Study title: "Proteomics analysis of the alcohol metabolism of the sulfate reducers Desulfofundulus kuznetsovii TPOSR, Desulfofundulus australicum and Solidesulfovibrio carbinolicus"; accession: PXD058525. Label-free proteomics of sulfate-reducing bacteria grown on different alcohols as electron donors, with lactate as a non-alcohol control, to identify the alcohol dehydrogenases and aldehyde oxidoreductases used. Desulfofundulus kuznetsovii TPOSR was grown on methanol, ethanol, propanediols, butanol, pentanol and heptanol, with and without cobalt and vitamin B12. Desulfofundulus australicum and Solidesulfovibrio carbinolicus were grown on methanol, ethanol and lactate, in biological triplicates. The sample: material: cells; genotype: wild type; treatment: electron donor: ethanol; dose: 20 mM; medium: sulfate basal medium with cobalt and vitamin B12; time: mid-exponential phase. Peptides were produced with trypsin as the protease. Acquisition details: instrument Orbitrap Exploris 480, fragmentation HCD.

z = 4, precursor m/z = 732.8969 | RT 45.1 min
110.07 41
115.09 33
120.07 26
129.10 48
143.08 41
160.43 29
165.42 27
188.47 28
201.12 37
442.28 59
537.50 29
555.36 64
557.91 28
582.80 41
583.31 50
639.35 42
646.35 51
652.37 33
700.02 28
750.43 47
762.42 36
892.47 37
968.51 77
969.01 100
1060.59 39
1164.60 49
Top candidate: AALDFYKLAPTDVFVLHDELDLPLGR
Assignment confidence: 90%
Lower-ranked matches: none
Mods: none
Theoretical neutral mass: 2927.5433 Da
Error: +5.2 ppm
Explained intensity: 63%
Cleavages seen: 8 of 25
Protein match: Peptidyl-tRNA hydrolase (pth, A0A4P6HM29)
Explained peaks: 969.01 y17^2+ M+1; 968.51 y17^2+; 555.36 y5; 442.28 y4; 583.31 y10^2+ M+1; 1164.60 y10; 639.35 y11^2+; 110.07 H immonium; 582.80 y10^2+; 143.08 b2; 1060.59 y19^2+; 762.42 y13^2+; 652.37 y6-H2O; 115.09 a2